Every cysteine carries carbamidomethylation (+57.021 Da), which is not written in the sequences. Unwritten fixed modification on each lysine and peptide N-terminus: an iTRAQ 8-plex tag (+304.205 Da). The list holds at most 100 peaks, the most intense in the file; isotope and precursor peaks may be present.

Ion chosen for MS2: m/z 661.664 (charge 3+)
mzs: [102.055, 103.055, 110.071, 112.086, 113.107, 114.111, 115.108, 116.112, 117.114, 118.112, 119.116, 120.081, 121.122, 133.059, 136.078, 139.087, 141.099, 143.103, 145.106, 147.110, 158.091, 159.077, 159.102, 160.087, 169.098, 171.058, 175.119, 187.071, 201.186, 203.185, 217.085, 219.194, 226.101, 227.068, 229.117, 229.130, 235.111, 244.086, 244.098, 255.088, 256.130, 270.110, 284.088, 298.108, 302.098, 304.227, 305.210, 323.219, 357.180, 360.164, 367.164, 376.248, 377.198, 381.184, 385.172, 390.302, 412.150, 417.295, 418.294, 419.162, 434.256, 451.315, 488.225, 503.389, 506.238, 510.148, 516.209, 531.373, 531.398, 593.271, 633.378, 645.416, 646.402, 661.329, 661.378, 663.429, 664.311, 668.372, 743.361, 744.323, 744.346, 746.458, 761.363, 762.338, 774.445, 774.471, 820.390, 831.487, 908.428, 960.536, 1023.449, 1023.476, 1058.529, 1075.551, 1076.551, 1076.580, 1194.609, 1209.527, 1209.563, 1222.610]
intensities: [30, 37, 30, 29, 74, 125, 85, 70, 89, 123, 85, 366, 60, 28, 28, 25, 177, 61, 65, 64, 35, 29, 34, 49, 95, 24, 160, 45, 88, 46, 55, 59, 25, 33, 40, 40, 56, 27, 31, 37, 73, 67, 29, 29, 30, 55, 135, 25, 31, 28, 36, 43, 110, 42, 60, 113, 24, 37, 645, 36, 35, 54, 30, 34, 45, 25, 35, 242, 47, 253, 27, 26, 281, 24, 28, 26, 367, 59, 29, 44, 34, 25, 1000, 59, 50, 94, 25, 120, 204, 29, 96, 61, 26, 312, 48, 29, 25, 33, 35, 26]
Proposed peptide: ILDQGEDFPASEMAR, 99%
Mods: only the fixed ones
Elemental formula: C78[13C]7H135N22[15N]O29S
Monoisotopic mass: 1981.9722 Da
Backbone bonds with an ion: 13 of 14
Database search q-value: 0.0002
From protein: Endoplasmic reticulum resident protein 29 (Erp29, P57759)
Position in protein: 211-225
Measured neutral mass: 1981.970 Da
Explained peaks: 761.363 is y7; 418.294 is b1; 664.311 is y6; 1075.551 is b7; 646.402 is b3; 593.271 is y5; 531.373 is b2; 908.428 is y8; 175.119 is y1; 305.210 is whole tag; 114.111 is reporter ion; 118.112 is reporter ion; 831.487 is b5; 390.302 is a1; 377.198 is y3; 1023.449 is y9; 169.098 is int PA; 774.471 is b4; 117.114 is reporter ion; 115.108 is reporter ion; 119.116 is reporter ion; 113.107 is reporter ion; 256.130 is int PAS; 116.112 is reporter ion; 121.122 is reporter ion; 385.172 is int PASE; 1076.551 is b7 M+1; 187.071 is int GE; 506.238 is y4; 381.184 is y7++; 229.117 is int LD; 229.130 is y2-NH3; 419.162 is int ASEM; 158.091 is y1-NH3; 516.209 is int PASEM; 744.346 is y7-NH3; 503.389 is a2; 1209.527 is y11; 102.055 is imm E; 302.098 is int GED; 488.225 is y4-H2O; 284.088 is int GED-H2O; 960.536 is b6; 159.077 is int AS; 112.086 is imm R-NH3; 743.361 is y7-H2O; 360.164 is y3-NH3; 1058.529 is b7-NH3; 1222.610 is b8

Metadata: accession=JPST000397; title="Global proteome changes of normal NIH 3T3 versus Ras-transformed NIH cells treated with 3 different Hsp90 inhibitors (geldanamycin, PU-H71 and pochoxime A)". The sample derives from Mus musculus. The sample: material: cultured fibroblast cells; time: 24 h treatment; medium: DMEM with 10% fetal bovine serum; mixed in run: normal NIH-3T3 and Ras-transformed NIH-3T3 cells treated with vehicle (DMSO), geldanamycin, PU-H71 or pochoxime A. Enzymatic digestion was performed using trypsin. Which instrument? TripleTOF 5600.